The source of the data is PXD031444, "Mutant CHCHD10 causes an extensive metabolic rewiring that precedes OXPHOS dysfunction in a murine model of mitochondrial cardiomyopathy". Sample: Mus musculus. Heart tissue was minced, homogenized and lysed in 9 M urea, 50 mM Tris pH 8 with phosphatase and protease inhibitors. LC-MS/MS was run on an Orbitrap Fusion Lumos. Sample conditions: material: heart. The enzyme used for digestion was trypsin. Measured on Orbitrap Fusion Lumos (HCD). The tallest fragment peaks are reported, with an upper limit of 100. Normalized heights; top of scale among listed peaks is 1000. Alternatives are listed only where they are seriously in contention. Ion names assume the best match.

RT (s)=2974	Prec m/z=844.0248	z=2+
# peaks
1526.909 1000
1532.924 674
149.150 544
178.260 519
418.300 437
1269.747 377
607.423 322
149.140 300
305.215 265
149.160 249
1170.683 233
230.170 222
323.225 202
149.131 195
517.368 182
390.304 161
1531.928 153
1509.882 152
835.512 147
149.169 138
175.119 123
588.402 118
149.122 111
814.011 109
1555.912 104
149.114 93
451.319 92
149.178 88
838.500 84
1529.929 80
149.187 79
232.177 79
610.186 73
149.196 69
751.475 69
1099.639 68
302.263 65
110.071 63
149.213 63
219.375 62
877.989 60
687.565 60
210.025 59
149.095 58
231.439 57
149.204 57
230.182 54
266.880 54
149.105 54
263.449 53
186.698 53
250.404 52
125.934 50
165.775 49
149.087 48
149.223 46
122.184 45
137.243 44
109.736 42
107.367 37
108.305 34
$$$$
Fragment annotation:
175.119  y1 +R
607.423  y2 +K[TMTpro]
1099.639  y6
1170.683  y7 +A
1269.747  y8 +V
418.300  b1 +[TMTpro]-I
517.368  b2 +V
588.402  b3 +A
751.475  b4 +Y
838.500  b5 +S
390.304  a1
835.512  precursor-NH3++
305.215  intact tag
Peptide candidates: {"[TMTpro]-IVAYSIEK[TMTpro]R": "99%"}
PTMs: a TMTpro tag on the N-terminus and a TMTpro tag on K8; Theoretical neutral mass: 1686.0325 Da; Error: +1.5 ppm; Bond coverage: 7 of 8; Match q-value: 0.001; Protein match: Titin (Ttn, A2ASS6); Precursor neutral mass: 1686.035 Da; Residues the ladder does not order: I6-E7